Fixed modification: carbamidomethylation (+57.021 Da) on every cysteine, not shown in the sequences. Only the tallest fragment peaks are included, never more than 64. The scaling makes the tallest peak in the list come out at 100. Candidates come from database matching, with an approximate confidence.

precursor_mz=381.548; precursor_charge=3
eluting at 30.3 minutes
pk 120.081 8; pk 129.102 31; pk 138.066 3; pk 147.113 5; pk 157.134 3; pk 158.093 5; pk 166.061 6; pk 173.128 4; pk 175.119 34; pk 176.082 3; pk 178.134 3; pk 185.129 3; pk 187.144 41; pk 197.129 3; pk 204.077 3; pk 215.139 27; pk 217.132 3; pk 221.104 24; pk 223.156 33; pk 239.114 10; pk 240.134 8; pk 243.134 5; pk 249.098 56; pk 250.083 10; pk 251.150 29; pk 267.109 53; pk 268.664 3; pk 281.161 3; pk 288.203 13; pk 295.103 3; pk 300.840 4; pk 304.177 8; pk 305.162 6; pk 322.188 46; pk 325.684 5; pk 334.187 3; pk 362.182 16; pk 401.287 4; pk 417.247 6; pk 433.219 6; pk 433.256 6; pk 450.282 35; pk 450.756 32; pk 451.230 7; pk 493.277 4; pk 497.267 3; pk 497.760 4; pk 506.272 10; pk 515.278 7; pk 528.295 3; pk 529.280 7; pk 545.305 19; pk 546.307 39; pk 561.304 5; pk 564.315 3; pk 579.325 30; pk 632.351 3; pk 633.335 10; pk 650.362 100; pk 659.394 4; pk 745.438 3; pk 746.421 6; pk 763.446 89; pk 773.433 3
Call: LEHLAEKFR
Est. probability: 70%
Could also be: LQ(+0.98)HLAEKFR 20%
Different peptides fit this precursor.
Peak annotations (top candidate):
175.12: y(1)
322.19: y(2)
450.28: y(3)
579.33: y(4)
650.36: y(5)
325.68: y(5) 2+
763.45: y(6)
450.76: y(7) 2+
300.84: y(7) 3+
515.28: y(8) 2+
243.13: b(2)
493.28: b(4)
564.32: b(5)
158.09: y(1)-NH3
304.18: y(2)-H2O
305.16: y(2)-NH3
433.26: y(3)-NH3
217.13: y(3)-NH3 2+
281.16: y(4)-H2O 2+
632.35: y(5)-H2O
633.34: y(5)-NH3
745.44: y(6)-H2O
746.42: y(6)-NH3
506.27: y(8)-H2O 2+
362.18: b(3)-H2O
546.31: b(5)-H2O
215.14: a(2)
157.13: internal-LA-CO
185.13: internal-LA
223.16: internal-HL-CO
239.11: internal-EH-CO
249.10: internal-EH-H2O
251.15: internal-HL
267.11: internal-EH
451.23: internal-EHLA
120.08: immonium F

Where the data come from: organism=Homo sapiens. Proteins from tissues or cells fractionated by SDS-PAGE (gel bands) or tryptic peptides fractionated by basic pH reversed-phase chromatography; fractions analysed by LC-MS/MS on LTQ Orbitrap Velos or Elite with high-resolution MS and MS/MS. Sample conditions: clinical group: histologically normal; time: fetal; material: heart; extract: basic reversed-phase peptide fractionation; method: basic reversed-phase fractionation, LTQ Orbitrap Elite; fraction: 06. Digestion of the proteins employed trypsin. The fragments were produced by HCD.